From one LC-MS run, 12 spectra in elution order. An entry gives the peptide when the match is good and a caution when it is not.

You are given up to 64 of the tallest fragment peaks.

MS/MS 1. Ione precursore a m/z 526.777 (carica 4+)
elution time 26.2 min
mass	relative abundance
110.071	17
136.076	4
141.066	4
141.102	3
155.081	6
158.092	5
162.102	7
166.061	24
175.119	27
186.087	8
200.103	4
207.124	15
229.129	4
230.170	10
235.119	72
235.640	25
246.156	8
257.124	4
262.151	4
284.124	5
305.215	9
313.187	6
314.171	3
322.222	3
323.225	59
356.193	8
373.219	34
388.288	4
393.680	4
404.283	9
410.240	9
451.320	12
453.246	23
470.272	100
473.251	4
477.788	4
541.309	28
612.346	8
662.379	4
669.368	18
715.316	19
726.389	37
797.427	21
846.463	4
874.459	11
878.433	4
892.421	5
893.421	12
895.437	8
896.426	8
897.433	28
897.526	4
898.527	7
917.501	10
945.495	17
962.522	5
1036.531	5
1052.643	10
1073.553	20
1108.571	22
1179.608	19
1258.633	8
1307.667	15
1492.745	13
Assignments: Imm-H at 110.071 | PG internal at 155.081 | y1-NH3 at 158.092 | y1 at 175.119 | AGG internal at 186.087 | AQ internal at 200.103 | HP-CO internal at 207.124 | HP internal at 235.119 | y4 2+ at 235.640 | QAG internal at 257.124 | y5-H2O 2+ at 262.151 | PGE internal at 284.124 | intact tag at 305.215 | y3-NH3 at 356.193 | y3 at 373.219 | y4-NH3 at 453.246 | y4 at 470.272 | y5 at 541.309 | y6 at 612.346 | y7 at 669.368 | y8 at 726.389 | y9 at 797.427 | b9 at 1108.571 | b10 at 1179.608 | b11 at 1307.667 | b14 at 1492.745
Best match: (tmtpro)-PHPGEGASAAQAGGAAPPTR
Probability: 99%

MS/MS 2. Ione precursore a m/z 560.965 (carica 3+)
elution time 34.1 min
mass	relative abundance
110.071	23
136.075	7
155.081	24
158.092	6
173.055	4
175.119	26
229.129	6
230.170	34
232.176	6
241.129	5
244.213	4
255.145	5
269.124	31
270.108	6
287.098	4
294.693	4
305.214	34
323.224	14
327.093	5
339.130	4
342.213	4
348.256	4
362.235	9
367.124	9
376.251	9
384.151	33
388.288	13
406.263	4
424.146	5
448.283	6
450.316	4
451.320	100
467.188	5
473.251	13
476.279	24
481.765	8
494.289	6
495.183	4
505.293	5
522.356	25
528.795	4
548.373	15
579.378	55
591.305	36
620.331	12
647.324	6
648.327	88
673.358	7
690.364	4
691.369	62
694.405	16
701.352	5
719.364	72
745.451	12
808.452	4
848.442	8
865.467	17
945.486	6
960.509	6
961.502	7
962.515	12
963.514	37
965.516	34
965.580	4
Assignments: PG internal at 155.081 | N(deam)G internal at 173.055 | PGN internal at 269.124 | NN(deam)G internal at 287.098 | intact tag at 305.214 | b1 at 362.235 | PGND internal at 384.151 | a2 at 448.283 | y1 at 451.320 | y7-NH3 2+ at 473.251 | b2 at 476.279 | y7 2+ at 481.765 | y2 at 522.356 | y3 at 579.378 | b3 at 591.305 | a4 at 620.331 | b4 at 648.327 | a5 at 691.369 | y4 at 694.405 | b5-H2O at 701.352 | b5 at 719.364 | y5 at 808.452 | y6-NH3 at 848.442 | y6 at 865.467 | y7 at 962.515
Best match: (tmtpro)-GNN(deam)GAPGNDGAK(tmtpro)
Probability: 99%

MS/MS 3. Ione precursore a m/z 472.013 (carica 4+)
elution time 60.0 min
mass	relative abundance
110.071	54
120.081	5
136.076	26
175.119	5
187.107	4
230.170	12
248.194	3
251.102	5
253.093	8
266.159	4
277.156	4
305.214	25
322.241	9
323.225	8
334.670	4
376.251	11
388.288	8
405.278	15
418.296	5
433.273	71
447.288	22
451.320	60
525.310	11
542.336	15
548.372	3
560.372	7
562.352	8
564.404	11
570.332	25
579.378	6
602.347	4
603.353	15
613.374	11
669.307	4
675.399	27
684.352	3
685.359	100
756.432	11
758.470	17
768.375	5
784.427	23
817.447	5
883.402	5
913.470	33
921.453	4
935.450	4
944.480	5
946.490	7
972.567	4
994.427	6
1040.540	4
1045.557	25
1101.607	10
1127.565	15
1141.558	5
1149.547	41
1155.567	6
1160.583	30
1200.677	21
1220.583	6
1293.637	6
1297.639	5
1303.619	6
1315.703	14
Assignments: Imm-H at 110.071 | HD internal at 253.093 | b2-NH3 2+ at 277.156 | intact tag at 305.214 | b3-NH3 2+ at 334.670 | a1 at 405.278 | b1 at 433.273 | y1 at 451.320 | a2 at 542.336 | y2 at 564.404 | b2 at 570.332 | b3 at 685.359 | a4 at 756.432 | b4 at 784.427 | b5 at 913.470 | y6 at 972.567 | y7 at 1101.607 | b7 at 1149.547 | y8 at 1200.677 | b8 at 1220.583 | b9-H2O at 1303.619 | y9 at 1315.703
Best match: (tmtpro)-QHDVEVDATLK(tmtpro) and a sodium ion in place of a proton (+21.982 Da), position not fixed by the fragments
Probability: 90%

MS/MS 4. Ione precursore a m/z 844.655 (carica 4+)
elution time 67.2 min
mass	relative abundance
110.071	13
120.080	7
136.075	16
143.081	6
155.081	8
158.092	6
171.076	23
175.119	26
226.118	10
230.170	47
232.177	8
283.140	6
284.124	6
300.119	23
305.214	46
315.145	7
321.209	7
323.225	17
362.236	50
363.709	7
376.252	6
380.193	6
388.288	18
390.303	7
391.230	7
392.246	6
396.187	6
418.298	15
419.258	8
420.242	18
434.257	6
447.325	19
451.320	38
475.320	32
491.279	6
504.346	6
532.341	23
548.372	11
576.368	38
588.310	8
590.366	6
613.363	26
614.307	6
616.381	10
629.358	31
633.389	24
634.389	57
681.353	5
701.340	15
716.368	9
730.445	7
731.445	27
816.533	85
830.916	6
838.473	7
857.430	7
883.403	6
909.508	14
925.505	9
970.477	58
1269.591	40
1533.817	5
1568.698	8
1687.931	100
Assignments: Imm-F at 120.080 | y1-NH3 at 158.092 | y1 at 175.119 | GPA internal at 226.118 | GPQ internal at 283.140 | P(ox)GE internal at 300.119 | intact tag at 305.214 | b1 at 362.236 | PGPAG internal at 380.193 | P(ox)GPQ internal at 396.187 | b4 at 613.363 | y6 at 614.307 | y7 at 701.340 | b7 at 838.473 | y9 at 857.430 | b8 at 909.508 | y10 at 970.477 | y13 at 1269.591 | y16 at 1568.698
Best match: (tmtpro)-GPPGPAGAP(ox)GPQGFQGNP(ox)GEP(ox)GEP(ox)GVSGPMGPR
Probability: 35%

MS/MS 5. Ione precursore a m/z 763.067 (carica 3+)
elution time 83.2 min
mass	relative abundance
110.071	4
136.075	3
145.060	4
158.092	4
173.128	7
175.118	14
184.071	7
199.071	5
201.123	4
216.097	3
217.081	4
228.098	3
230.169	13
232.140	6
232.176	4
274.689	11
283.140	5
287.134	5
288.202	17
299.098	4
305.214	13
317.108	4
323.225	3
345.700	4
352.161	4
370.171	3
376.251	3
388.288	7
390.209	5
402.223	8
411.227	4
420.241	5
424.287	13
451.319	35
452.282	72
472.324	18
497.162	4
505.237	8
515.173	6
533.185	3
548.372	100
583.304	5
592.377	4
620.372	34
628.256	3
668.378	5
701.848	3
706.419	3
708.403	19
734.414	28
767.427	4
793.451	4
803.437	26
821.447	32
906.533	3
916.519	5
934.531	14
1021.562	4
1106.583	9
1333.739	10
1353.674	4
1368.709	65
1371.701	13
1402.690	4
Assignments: GS internal at 145.060 | SI-CO internal at 173.128 | SE-H2O internal at 199.071 | SI internal at 201.123 | SE internal at 217.081 | y2 2+ at 274.689 | PAN internal at 283.140 | intact tag at 305.214 | SN(deam)GG internal at 317.108 | PANS internal at 370.171 | a1 at 424.287 | y1 at 451.319 | b1 at 452.282 | y2 at 548.372 | a3 at 592.377 | b3 at 620.372 | a4 at 706.419 | y3 at 708.403 | b4 at 734.414 | a5 at 793.451 | b5-H2O at 803.437 | b5 at 821.447 | a6 at 906.533 | b6-H2O at 916.519 | b6 at 934.531 | b7 at 1021.562 | y10 at 1353.674
Best match: (tmtpro)-FPANSISN(deam)GGSELC(cam)PK(tmtpro)
Probability: 90%

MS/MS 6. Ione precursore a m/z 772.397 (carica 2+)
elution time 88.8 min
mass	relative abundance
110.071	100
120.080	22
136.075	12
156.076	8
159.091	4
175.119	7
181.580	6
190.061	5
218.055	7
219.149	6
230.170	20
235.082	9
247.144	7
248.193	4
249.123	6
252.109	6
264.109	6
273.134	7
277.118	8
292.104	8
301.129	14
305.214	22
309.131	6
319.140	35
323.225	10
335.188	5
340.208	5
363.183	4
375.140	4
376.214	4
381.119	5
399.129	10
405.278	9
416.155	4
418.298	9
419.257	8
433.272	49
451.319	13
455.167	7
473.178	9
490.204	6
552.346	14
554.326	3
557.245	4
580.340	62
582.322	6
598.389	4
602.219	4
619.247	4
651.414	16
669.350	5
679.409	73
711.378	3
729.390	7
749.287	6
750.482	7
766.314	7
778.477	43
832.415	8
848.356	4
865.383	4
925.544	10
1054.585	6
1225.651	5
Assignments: Imm-H at 110.071 | Imm-F at 120.080 | Imm-Y at 136.075 | FV-CO internal at 219.149 | FV internal at 247.144 | FE-CO internal at 249.123 | NH internal at 252.109 | FE internal at 277.118 | y2-H2O at 301.129 | intact tag at 305.214 | GNH internal at 309.131 | y2 at 319.140 | a1 at 405.278 | y3-NH3 at 416.155 | b1 at 433.272 | y4-NH3 at 473.178 | y4 at 490.204 | a2 at 552.346 | b2 at 580.340 | y5-NH3 at 602.219 | y5 at 619.247 | a3 at 651.414 | b3 at 679.409 | y6-NH3 at 749.287 | a4 at 750.482 | y6 at 766.314 | b4 at 778.477 | y7-NH3 at 848.356 | y7 at 865.383 | b5 at 925.544 | b6 at 1054.585 | b8 at 1225.651
Best match: (tmtpro)-QFVVFEGNHY
Probability: 99%

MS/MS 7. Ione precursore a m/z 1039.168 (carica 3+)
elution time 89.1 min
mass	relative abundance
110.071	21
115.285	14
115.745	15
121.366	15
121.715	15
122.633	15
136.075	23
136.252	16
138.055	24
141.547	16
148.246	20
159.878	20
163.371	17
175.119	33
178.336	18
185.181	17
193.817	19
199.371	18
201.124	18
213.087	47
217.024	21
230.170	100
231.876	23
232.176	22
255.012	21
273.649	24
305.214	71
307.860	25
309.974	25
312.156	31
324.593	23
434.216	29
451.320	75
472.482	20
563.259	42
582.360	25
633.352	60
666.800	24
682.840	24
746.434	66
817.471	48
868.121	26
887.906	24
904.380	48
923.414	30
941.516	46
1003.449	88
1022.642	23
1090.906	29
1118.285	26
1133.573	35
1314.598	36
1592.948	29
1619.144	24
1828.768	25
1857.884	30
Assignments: y1 at 175.119 | intact tag at 305.214 | PDV internal at 312.156 | y4 at 434.216 | y5 at 563.259 | b3 at 633.352 | b4 at 746.434 | b5 at 817.471 | y8 at 904.380 | y9 at 1003.449 | b9 at 1133.573 | y12 at 1314.598
Best match: (tmtpro)-AEQLASGGDLNPDVEPVDVPEDEMAGR as its M+1 isotope
Probability: 90%

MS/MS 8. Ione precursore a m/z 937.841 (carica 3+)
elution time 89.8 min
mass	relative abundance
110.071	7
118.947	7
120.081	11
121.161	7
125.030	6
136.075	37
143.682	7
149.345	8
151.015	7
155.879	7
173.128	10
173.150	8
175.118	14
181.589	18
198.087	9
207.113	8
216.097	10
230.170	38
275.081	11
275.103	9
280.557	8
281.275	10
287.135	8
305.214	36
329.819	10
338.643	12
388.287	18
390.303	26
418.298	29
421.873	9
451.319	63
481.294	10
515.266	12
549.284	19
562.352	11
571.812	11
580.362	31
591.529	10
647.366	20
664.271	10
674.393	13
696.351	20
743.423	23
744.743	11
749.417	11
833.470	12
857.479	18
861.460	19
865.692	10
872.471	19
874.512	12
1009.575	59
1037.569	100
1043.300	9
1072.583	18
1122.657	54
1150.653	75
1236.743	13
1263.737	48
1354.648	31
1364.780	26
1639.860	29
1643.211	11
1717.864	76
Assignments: Imm-Y at 136.075 | intact tag at 305.214 | y1 at 451.319 | y2-H2O at 562.352 | y2 at 580.362 | y3 at 743.423 | b5-NH3 at 857.479 | y4 at 872.471 | b5 at 874.512 | a6 at 1009.575 | b6 at 1037.569 | y6 at 1072.583 | a7 at 1122.657 | b7 at 1150.653 | b8 at 1263.737 | b9 at 1364.780
Best match: (tmtpro)-RVENAYILTC(cam)NVSLEYEK(tmtpro) as its M+2 isotope
Probability: 65%
Not ruled out: (tmtpro)-QVRDAYILTC(cam)NVSLEYEK(tmtpro) as its M+2 isotope (35%)
More than one peptide fits the precursor and some of the fragments.

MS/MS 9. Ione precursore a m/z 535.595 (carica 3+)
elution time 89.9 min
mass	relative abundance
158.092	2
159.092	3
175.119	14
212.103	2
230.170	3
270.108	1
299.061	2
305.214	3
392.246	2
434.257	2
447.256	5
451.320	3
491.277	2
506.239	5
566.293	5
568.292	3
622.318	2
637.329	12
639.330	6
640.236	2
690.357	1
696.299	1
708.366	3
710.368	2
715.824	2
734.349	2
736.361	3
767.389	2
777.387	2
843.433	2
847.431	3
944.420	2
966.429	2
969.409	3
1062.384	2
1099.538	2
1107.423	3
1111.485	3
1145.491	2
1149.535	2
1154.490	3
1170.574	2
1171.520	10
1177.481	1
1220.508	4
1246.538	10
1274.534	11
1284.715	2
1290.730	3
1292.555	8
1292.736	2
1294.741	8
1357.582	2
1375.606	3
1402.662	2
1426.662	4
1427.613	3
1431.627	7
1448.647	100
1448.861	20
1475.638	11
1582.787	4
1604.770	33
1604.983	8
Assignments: y1-NH3 at 158.092 | y1 at 175.119 | intact tag at 305.214 | b1 at 434.257 | b2 at 491.277 | y4 at 506.239 | b3 at 622.318 | y5-NH3 at 640.236 | a4 at 708.366 | b4 at 736.361 | y8-NH3 at 966.429 | b7 at 1099.538 | y10-NH3 at 1154.490 | b8 at 1170.574 | y10 at 1171.520 | prec at 1604.770
Best match: (tmtpro)-EGMNIVEAMER and a sodium ion in place of a proton (+21.982 Da), position not fixed by the fragments
Probability: 40%

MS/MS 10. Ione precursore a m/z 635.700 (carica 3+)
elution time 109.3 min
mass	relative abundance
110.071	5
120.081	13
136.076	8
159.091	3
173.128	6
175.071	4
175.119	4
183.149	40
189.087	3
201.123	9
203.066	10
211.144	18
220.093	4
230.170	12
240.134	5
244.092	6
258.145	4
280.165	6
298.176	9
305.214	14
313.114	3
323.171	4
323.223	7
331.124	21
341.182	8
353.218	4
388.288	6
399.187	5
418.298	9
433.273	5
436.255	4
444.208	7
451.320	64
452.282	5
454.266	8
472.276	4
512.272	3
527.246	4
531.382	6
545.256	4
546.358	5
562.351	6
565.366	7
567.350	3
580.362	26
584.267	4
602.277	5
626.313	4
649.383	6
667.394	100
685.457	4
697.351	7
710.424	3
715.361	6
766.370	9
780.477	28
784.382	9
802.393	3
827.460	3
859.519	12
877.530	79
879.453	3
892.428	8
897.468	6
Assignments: LS-CO internal at 173.128 | a2 at 175.071 | LP-CO internal at 183.149 | LS internal at 201.123 | b2 at 203.066 | LP internal at 211.144 | GLS-H2O internal at 240.134 | DQ internal at 244.092 | GLS internal at 258.145 | PLS-H2O internal at 280.165 | PLS internal at 298.176 | intact tag at 305.214 | b3-H2O at 313.114 | b3 at 331.124 | b4 at 444.208 | y1 at 451.320 | b5-H2O at 527.246 | b5 at 545.256 | y2-H2O at 562.351 | y2 at 580.362 | b6-H2O at 584.267 | b6 at 602.277 | y3-H2O at 649.383 | y3 at 667.394 | b7-H2O at 697.351 | b7 at 715.361 | y4 at 780.477 | b8-H2O at 784.382 | b8 at 802.393 | y5-H2O at 859.519 | y5 at 877.530 | b9-H2O at 897.468
Best match: SDQLTGLSLLPLSEK(tmtpro)
Probability: 99%

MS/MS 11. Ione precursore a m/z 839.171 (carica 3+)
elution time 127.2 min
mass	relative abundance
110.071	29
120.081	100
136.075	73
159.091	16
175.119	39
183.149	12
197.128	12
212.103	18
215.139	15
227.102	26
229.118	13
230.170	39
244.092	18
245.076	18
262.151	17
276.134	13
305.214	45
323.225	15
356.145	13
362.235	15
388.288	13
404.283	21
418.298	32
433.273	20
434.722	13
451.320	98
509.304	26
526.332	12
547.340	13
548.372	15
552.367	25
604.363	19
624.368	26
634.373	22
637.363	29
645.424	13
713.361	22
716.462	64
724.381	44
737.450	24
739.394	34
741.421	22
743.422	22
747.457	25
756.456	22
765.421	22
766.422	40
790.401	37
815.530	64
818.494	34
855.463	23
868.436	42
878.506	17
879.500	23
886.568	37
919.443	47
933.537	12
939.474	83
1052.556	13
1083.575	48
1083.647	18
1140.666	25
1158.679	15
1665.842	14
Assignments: Imm-F at 120.081 | intact tag at 305.214 | b1 at 418.298 | y1 at 451.320 | y2 at 552.367 | b3 at 645.424 | b4 at 716.462 | y4 at 756.456 | b5 at 815.530 | b6 at 886.568 | b8-H2O at 1083.647 | b9-H2O at 1140.666 | b9 at 1158.679
Best match: (tmtpro)-INLAVANTGILVFQGFTK(tmtpro) as its M+1 isotope
Probability: 99%

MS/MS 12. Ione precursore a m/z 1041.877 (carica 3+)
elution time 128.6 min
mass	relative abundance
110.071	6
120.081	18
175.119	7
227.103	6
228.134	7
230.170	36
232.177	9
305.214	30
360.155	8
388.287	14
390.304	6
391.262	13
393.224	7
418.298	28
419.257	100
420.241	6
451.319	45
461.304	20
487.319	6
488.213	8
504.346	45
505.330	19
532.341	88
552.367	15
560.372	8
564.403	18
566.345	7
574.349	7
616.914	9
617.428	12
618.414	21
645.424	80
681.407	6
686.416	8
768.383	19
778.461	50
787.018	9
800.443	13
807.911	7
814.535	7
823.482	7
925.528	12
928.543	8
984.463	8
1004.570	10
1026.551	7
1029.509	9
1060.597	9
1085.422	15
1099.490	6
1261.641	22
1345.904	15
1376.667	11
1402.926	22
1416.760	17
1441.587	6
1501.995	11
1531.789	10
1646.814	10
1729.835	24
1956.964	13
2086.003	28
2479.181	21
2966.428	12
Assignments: Imm-F at 120.081 | PE internal at 227.103 | LN internal at 228.134 | intact tag at 305.214 | PFD internal at 360.155 | a1 at 391.262 | b1 at 419.257 | y1 at 451.319 | PFDQ internal at 488.213 | a2 at 504.346 | b2 at 532.341 | y2 at 552.367 | a3 at 617.428 | b3 at 645.424 | y3 at 681.407 | y4 at 778.461 | y5 at 925.528 | b6 at 1004.570 | y9 at 1416.760 | y10 at 1531.789 | y11 at 1646.814 | b15 at 2086.003 | y18 at 2479.181
Best match: (tmtpro)-NIIPFDQMTIDDLNEIFPETK(tmtpro) with a sodium ion in place of a proton (+21.982 Da) (unlocalised)
Probability: 90%

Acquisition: The sample was obtained from Mus musculus. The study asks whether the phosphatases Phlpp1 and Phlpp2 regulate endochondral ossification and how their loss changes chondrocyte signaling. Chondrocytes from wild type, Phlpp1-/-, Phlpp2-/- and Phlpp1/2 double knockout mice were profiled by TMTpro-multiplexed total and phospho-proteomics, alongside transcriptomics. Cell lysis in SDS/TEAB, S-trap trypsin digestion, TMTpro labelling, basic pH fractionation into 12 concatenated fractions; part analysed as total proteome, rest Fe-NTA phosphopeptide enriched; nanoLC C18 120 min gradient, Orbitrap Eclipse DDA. Sample details: material: chondrocytes; extract: total protein (unenriched); fraction: 06. The digesting enzyme was trypsin.